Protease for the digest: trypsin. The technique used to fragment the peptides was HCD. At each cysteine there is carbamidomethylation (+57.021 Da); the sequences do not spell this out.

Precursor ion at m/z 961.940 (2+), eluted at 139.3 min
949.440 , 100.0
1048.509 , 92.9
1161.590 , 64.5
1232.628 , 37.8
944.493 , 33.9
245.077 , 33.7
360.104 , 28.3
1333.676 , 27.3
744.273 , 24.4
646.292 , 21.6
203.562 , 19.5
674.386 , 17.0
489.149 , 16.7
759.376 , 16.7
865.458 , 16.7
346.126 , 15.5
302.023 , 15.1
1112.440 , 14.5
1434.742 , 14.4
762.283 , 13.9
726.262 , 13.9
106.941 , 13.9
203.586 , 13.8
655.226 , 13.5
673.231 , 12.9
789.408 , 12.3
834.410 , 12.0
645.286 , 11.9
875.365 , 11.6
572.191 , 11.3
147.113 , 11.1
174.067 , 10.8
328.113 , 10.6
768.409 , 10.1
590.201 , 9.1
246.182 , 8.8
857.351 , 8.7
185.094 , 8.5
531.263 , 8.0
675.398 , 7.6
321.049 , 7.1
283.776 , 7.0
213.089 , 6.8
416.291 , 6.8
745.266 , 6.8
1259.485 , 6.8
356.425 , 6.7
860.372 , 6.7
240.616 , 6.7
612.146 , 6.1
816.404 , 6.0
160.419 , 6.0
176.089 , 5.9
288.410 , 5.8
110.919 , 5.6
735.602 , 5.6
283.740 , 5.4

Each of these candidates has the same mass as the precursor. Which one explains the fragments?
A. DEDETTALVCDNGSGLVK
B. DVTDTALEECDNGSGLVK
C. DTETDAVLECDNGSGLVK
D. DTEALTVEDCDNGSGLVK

Option A. Matched b and y fragment ions: 17 for A, 6 for B, 7 for C and 7 for D.

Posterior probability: 99%
Peak identities: 147.113 y1; 245.077 b2; 246.182 y2; 328.113 int(DET-18); 346.126 int(DET); 360.104 b3; 416.291 y4; 489.149 b4; 572.191 b5-18; 590.201 b5; 673.231 b6-18; 674.386 y7; 744.273 b7-18; 762.283 b7; 789.408 y8; 857.351 b8-18; 875.365 b8; 949.440 y9; 1048.509 y10; 1161.590 y11; 1232.628 y12; 1333.676 y13; 1434.742 y14